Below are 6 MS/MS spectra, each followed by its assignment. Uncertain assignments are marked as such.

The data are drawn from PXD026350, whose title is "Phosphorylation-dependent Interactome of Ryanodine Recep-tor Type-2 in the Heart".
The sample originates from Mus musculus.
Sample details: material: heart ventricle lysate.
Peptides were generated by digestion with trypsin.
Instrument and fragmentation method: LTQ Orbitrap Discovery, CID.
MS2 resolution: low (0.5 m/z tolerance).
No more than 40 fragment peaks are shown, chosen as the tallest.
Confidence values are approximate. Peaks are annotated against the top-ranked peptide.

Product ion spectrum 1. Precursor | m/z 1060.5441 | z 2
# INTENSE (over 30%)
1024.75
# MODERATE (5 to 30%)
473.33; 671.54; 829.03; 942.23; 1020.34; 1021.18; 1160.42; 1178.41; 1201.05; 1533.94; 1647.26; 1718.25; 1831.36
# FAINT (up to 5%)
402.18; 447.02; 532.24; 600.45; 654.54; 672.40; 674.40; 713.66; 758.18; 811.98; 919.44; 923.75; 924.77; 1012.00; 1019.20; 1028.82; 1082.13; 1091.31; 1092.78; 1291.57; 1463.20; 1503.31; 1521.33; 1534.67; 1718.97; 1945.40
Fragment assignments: y3 +LNR 402.18, y4 +A 473.33, y8 919.44, y9 +T 1020.34, y10 +A 1091.31, y11 +S 1178.41, y12 +L 1291.57, b8 758.18, b9 +A 829.03, b10 +L 942.23, y11-H2O 1160.42, y9 isotope 1021.18
Best hit: [Carbamidomethyl]-AAASLDTAALSATDM[Oxidation]ALALNR
Reliability: 60%
Close rivals: AAASLD[Carbamidomethyl]TAALSATDM[Oxidation]ALALNR (5%)

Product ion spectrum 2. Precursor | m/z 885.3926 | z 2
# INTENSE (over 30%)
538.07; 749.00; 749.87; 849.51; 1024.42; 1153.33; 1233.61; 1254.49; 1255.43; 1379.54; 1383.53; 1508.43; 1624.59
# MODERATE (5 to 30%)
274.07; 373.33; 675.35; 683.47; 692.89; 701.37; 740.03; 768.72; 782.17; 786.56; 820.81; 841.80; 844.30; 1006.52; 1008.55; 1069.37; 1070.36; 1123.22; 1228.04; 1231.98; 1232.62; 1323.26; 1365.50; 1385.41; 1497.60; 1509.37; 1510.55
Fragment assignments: y4 538.07, y5 +Y 701.37, y7 +EH[Carbamidomethyl] 1024.42, y8 +E 1153.33, y9 +T 1254.49, y10 +E 1383.53, y11++ +I 749.00, y12++ +W 841.80, b2 +SW 274.07, b8 1069.37, b10 +YF 1379.54, y10-H2O 1365.50, y10-H2O++ 683.47, y11-H2O++ 740.03, b8 isotope 1070.36, y9 isotope 1255.43
Best hit: SWIETEEH[Carbamidomethyl]YFEDK
Reliability: 60%
Close rivals: SWIETEE[Carbamidomethyl]HYFEDK (15%)

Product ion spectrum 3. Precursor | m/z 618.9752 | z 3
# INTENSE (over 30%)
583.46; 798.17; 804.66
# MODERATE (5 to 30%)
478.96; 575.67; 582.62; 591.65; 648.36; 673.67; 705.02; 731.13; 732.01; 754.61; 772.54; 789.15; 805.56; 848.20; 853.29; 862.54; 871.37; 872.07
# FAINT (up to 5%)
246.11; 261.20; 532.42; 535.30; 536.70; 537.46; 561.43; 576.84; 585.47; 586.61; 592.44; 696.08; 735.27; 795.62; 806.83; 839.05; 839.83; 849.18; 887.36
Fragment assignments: y6 648.36, y7 +S 735.27, y12++ 705.02, y13++ +V 754.61, y14++ +S 798.17, y15++ +M[Oxidation] 871.37, b2 +IM[Oxidation] 261.20, y14-H2O++ 789.15, y15-H2O++ 862.54
Best hit: IM[Oxidation]SVIREW[Dioxidation]GSGSDTLR
Reliability: 80%
Close rivals: none

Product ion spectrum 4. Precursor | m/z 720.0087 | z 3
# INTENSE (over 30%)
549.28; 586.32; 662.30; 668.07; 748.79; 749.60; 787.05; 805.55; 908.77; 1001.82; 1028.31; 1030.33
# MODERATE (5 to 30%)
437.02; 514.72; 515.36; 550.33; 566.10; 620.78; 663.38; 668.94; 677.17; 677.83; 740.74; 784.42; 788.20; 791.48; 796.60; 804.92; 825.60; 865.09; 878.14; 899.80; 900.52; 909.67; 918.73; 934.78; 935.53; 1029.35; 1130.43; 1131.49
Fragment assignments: y5 549.28, y6 +L 662.30, y10 1130.43, y10++ 566.10, y14++ 787.05, y15++ +R 865.09, y16++ +S 908.77, y17++ +W 1001.82, y17+++ 668.07, y18++ +G 1030.33, b5 586.32, b9 1028.31, b9++ 514.72, b13++ 748.79, b14-H2O++ 796.60, b11++ or y11-H2O++ 620.78, b14++ or y7 805.55, b8 or y8-H2O 900.52, y5 isotope 550.33, y6 isotope 663.38, b9 isotope 1029.35, y10 isotope 1131.49
Best hit: VGWSRPGC[Carbamidomethyl]QPDLE[Methyl]LGSDDR
Reliability: 90%
Close rivals: none
Modified residues: carbamidomethylation on C8 and methylation on E13; Matched intensity: 74%; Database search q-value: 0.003

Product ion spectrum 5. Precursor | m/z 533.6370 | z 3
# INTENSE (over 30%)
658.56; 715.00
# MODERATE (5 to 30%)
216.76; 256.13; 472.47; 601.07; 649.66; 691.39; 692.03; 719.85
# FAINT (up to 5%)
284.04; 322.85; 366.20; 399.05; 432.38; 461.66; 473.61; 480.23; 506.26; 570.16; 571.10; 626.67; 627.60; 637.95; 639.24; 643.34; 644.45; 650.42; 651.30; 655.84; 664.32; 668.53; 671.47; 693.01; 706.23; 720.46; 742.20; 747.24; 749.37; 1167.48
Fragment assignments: y3 +TRR 432.38, y3++ 216.76, y5++ +PD 322.85, y6++ +S 366.20, y8++ +VI 472.47, y10++ +KE 601.07, y11++ +D 658.56, y12++ +I 715.00, b2 +[Carbamidomethyl]-LI 284.04, b3 +D 399.05, b10 1167.48, b5-NH3 639.24, a2 256.13, y11-H2O++ or y11-NH3++ 649.66
Best hit: [Carbamidomethyl]-LIDKEVISPDTRR
Reliability: 85%
Close rivals: none
Modified residues: carbamidomethylation on the N-terminus; Matched intensity: 69%; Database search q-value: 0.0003

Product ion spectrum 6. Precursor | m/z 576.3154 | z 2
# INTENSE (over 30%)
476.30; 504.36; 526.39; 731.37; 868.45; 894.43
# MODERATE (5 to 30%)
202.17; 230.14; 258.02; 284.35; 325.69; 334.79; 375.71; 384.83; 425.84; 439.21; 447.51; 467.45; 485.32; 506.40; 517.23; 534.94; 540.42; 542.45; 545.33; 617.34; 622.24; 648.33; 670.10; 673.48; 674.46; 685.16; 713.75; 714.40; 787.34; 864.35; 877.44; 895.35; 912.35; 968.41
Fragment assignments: y5 504.36, y6 +L 617.34, y7 +N 731.37, y8 +Y 894.43, b2 +[Carbamidomethyl]-SL 258.02, b5 +YNL 648.33, y7-NH3 714.40, y8-NH3 877.44, b4-H2O 517.23, a2 230.14, y4 or y8++ 447.51, y8 isotope 895.35
Best hit: [Carbamidomethyl]-SLYNLGGSKR
Reliability: 65%
Close rivals: none